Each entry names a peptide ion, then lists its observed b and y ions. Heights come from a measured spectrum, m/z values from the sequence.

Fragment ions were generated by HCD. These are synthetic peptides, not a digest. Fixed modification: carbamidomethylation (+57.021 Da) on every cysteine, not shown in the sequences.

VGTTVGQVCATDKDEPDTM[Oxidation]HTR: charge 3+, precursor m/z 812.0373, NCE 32
157.097	9	b2
175.119	2	y1
258.145	3	b3
276.167	2	y2
359.193	3	b4
413.226	2	y3
437.198	10	y7²⁺
458.261	3	b5
623.280	7	y10²⁺
661.309	13	y5
731.317	3	y12²⁺
766.836	3	y13²⁺
776.336	2	y6
846.851	24	y14²⁺
873.388	22	y7
896.385	22	y15²⁺
960.415	8	y16²⁺
988.925	100	y17²⁺
1002.431	10	y8
1038.460	35	y18²⁺
1079.973	3	b20²⁺
1088.984	18	y19²⁺
1117.458	7	y9
1168.018	13	y21²⁺
1245.553	4	y10

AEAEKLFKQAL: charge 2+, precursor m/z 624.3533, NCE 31
132.102	26	y1
201.087	100	b2
203.139	13	y2
272.124	33	b3
331.198	9	y3
401.167	18	b4
459.293	22	y4
523.287	23	b9²⁺
524.313	36	y9²⁺
529.262	8	b5
558.806	21	b10²⁺
588.835	10	y10²⁺
606.361	24	y5
642.346	23	b6
719.445	22	y6
789.414	29	b7
847.540	22	y7
917.509	20	b8
1045.568	9	b9
1047.620	24	y9

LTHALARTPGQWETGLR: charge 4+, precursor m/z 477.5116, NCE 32
175.119	17	y1
215.139	5	b2
223.640	5	y4²⁺
288.203	5	y2
304.182	1	b6²⁺
340.198	1	b10³⁺
345.224	34	y3
352.198	14	b3
382.232	1	b7²⁺
423.235	19	b4
432.756	5	b8²⁺
446.272	100	y4
509.793	16	b10²⁺
536.319	4	b5
573.823	39	b11²⁺
575.315	37	y5
607.356	1	b6
666.862	12	b12²⁺
731.383	1	b13²⁺
761.394	14	y6
778.421	4	y14²⁺
864.505	5	b8
1018.579	3	b10
1146.638	6	b11

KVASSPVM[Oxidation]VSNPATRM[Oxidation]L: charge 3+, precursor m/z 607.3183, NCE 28
132.102	3	y1
228.171	3	b2
279.137	2	y2
285.666	4	b6²⁺
299.208	5	b3
335.200	7	b7²⁺
352.692	54	y6²⁺
386.240	4	b4
408.718	59	b8²⁺
409.713	10	y7²⁺
435.238	5	y3
453.229	2	y8²⁺
458.252	15	b9²⁺
473.272	16	b5
501.768	15	b10²⁺
502.763	3	y9²⁺
536.286	16	y4
558.790	4	b11²⁺
570.325	3	b6
576.281	3	y10²⁺
607.316	34	b12²⁺
607.323	34	y5
642.834	1	b13²⁺
669.393	40	b7
674.342	3	y12²⁺
704.376	100	y6
717.858	1	y13²⁺
771.409	2	b15²⁺
816.428	31	b8
818.419	32	y7
844.927	2	b16²⁺
905.451	19	y8
915.497	11	b9
1002.529	6	b10
1004.519	9	y9
1116.572	8	b11
1151.555	2	y10

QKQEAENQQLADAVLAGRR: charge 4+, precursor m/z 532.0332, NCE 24
175.119	1	y1
257.161	1	b2
293.153	3	b5²⁺
336.219	1	y6²⁺
347.877	2	y10³⁺
357.674	5	b6²⁺
371.738	8	y7²⁺
385.219	3	b3
390.563	2	y11³⁺
414.696	7	b7²⁺
429.251	14	y8²⁺
433.249	5	y12³⁺
464.770	74	y9²⁺
471.264	9	y13³⁺
478.725	12	b8²⁺
514.262	6	b4
514.278	6	y14³⁺
521.312	100	y10²⁺
537.957	1	y15³⁺
542.755	9	b9²⁺
585.341	71	y11²⁺
599.297	3	b10²⁺
623.657	1	y17³⁺
649.370	21	y12²⁺
666.356	3	y18³⁺
706.392	16	y13²⁺
714.342	4	b6
770.913	4	y14²⁺
828.385	4	b7
956.443	2	b8